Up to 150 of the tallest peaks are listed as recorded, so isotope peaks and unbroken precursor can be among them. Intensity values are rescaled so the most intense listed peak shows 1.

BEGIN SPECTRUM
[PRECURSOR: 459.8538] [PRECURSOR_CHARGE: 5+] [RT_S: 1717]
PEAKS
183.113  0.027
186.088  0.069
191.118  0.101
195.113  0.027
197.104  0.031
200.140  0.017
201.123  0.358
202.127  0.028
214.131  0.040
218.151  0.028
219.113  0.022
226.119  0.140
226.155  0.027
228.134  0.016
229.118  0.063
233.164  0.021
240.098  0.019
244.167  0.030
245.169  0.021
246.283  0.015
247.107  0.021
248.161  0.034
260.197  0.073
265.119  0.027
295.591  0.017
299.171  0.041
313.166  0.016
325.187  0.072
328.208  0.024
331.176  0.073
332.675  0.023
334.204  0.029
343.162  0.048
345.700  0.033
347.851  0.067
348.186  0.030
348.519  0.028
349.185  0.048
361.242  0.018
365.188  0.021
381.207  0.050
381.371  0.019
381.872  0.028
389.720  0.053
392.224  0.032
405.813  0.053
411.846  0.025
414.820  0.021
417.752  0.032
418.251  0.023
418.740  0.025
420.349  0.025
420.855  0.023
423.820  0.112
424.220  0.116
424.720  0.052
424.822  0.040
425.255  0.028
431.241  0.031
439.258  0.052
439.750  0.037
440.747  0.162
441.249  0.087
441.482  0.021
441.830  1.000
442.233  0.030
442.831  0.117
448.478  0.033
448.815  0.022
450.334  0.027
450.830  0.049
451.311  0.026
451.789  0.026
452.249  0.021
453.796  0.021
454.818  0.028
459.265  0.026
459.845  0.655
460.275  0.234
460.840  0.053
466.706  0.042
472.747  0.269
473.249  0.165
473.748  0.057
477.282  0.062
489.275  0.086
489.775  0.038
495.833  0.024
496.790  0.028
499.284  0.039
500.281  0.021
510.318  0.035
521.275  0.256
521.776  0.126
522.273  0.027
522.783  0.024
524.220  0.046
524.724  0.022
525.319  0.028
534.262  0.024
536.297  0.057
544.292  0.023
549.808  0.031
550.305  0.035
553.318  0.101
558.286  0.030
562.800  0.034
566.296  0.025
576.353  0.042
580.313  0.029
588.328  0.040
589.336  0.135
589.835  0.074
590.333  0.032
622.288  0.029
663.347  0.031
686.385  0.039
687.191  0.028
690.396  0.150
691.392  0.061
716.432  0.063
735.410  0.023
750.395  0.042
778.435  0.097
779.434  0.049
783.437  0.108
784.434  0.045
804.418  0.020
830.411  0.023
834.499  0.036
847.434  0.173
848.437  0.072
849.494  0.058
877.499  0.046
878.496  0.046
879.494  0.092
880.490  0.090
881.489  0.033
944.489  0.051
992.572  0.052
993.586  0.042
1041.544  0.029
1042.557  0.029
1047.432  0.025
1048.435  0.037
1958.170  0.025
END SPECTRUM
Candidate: GRPK[Carbamyl]APQVYTIPPPKEQM[Oxidation]AK
Est. probability: 85%
Could also be: another sequence or form (confidence 15%)
Mods: carbamylation on K4 and oxidation on M18; Precursor error: +5.3 ppm; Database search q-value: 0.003; Measured neutral mass: 2294.233 Da; Order taken from the database: G1-R2, P3-A5, P6-Q7, Y9-T10, P14-K15, E16-Q17, A19-K20
Assignments: 197.104 -> b2-17, 200.140 -> y2-18, 201.123 -> y2-17, 202.127 -> y2-17 iso1, 214.131 -> b2, 218.151 -> y2, 325.187 -> internal PQV, 347.851 -> y9(3+), 348.186 -> y9(3+) iso1, 348.519 -> y9(3+) iso2, 365.188 -> y3, 381.207 -> b10(3+), 389.720 -> b7(2+), 392.224 -> y7-64(2+), 424.220 -> y7(2+), 424.720 -> y7(2+) iso1, 439.258 -> b8(2+), 440.747 -> y8-64(2+), 441.249 -> y8-64(2+) iso1, 452.249 -> internal PPKE, 472.747 -> y8(2+), 473.249 -> y8(2+) iso1, 473.748 -> y8(2+) iso2, 489.275 -> y9-64(2+), 489.775 -> y9-64(2+) iso1, 521.275 -> y9(2+), 521.776 -> y9(2+) iso1, 522.273 -> y9(2+) iso2, 536.297 -> b5-17, 553.318 -> b5, 558.286 -> y5-64, 562.800 -> b10-17(2+), 580.313 -> internal PPKEQ, 622.288 -> y5, 686.385 -> y6-64, 778.435 -> b7, 779.434 -> b7 iso1, 783.437 -> y7-64, 784.434 -> y7-64 iso1, 830.411 -> y7-17, 847.434 -> y7, 848.437 -> y7 iso1, 877.499 -> b8, 878.496 -> b8 iso1, 880.490 -> y8-64, 881.489 -> y8-64 iso1, 944.489 -> y8, 1041.544 -> y9

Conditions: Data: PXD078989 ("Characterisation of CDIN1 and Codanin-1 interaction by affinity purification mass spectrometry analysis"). Derived from Homo sapiens. FLAG-M2 magnetic bead immunoprecipitation; on-bead urea denaturation, TCEP reduction, chloroacetamide alkylation, LysC/trypsin digestion, C18 stage tip cleanup (SP3 for detergent-containing samples); LC-MS/MS on Q Exactive. Sample details: strain: HUDEP-2. enzyme=trypsin. Tandem mass spectra were obtained on Q Exactive by means of HCD fragmentation.